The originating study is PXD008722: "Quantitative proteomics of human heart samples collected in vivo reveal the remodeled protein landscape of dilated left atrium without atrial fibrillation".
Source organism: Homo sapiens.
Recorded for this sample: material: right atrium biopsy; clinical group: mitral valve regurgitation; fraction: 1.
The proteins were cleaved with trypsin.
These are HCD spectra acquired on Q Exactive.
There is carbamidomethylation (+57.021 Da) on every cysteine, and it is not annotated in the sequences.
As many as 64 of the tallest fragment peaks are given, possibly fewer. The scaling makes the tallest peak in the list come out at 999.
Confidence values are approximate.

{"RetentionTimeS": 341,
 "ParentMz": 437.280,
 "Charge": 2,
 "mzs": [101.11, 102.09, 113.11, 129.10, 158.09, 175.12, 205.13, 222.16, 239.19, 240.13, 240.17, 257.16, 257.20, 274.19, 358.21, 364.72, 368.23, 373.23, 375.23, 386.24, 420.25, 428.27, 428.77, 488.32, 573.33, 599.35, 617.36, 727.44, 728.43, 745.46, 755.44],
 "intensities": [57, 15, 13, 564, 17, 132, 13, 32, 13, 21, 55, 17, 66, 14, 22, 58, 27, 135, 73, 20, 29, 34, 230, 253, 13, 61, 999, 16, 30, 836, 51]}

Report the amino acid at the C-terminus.
R, arginine.

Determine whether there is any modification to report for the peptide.
No.

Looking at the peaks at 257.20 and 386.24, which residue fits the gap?
The gap equals 129.04 and corresponds to glutamate (E), which has a residue mass of 129.04.

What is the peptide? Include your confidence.
KKEITVR
Confidence in the match: near certain, 99%

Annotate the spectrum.
y5	617.36
y6	745.46
y4	488.32
p-NH3 2+	428.77
y6 2+	373.23
y1	175.12
y3	375.23
b2	257.20
y5-H2O	599.35
y6-NH3 2+	364.72
a1	101.11
b2-NH3	240.17
p-H2O 2+	428.27
y6-NH3	728.43
b3-H2O	368.23
y3-NH3	358.21
b3	386.24
y2-NH3	257.16
y1-NH3	158.09
y6-H2O	727.44
y2	274.19
b2-H2O	239.19

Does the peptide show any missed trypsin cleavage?
The chain stayed uncut after K1 and K2, which makes 2.

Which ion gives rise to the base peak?
The ion at m/z 617.36 is y5, corresponding to the last 5 residues (EITVR), charge 1+.

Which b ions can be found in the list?
b2 and b3.

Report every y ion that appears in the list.
y1, y2, y3, y4, y5 and y6.